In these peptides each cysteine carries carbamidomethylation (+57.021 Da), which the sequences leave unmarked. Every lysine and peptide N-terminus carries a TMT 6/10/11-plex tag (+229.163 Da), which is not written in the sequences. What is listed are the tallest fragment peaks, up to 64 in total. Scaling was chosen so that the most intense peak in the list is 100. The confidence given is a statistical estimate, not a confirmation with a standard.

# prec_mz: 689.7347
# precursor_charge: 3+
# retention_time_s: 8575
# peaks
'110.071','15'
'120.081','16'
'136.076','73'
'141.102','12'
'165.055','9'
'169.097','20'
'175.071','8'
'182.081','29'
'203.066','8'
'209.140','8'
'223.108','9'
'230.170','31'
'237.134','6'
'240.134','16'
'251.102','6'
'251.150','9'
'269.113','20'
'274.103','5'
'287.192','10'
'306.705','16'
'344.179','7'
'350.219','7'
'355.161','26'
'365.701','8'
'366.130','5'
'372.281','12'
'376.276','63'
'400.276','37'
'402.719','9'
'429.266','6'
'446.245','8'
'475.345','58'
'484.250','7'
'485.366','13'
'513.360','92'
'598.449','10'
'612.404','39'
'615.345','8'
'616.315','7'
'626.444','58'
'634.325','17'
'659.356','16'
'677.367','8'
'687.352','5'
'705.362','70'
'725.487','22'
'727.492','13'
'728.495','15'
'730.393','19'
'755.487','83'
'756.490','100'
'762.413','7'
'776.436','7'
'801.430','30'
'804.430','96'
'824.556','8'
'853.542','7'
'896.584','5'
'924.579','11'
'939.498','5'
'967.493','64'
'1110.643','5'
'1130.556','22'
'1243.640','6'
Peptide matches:
#1 SESTAVYYLVLHVK 99%
Modifications: only the fixed ones; Calculated mass: 2066.1818 Da; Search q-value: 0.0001; Observed mass: 2066.182 Da
Ion assignments:
804.43 b6
136.08 Imm-Y
705.36 b5
967.49 b7
376.28 y1
475.35 y2
612.40 y3
230.17 whole tag
725.49 y4
1130.56 b8
634.33 b4
306.71 y3++
110.07 Imm-H
251.15 int(LH)
446.25 b2
824.56 y5
209.14 int(HV-CO)
677.37 a5
350.22 int(VLH)
616.32 b4-H2O
776.44 a6
1243.64 b9
237.13 int(HV)
939.50 a7
687.35 b5-H2O

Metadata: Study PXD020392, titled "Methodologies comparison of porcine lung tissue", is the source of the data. In terms of species, the sample is from Sus scrofa domesticus. Lung proteins extracted by boiling in SDS/NP-40 lysis buffer, BCA and in-gel quantitation, TMT 11-plex labelling, peptide fractionation, Orbitrap LC-MS with MS2, SPS-MS3 or RTS-MS3 acquisition. Recorded for this sample: material: lung tissue; tmt mix: control and hydrogen sulfide inhalation lung samples; fraction: fraction 4. Digestion protease: trypsin. Instrument and fragmentation method: Orbitrap Fusion Lumos, HCD.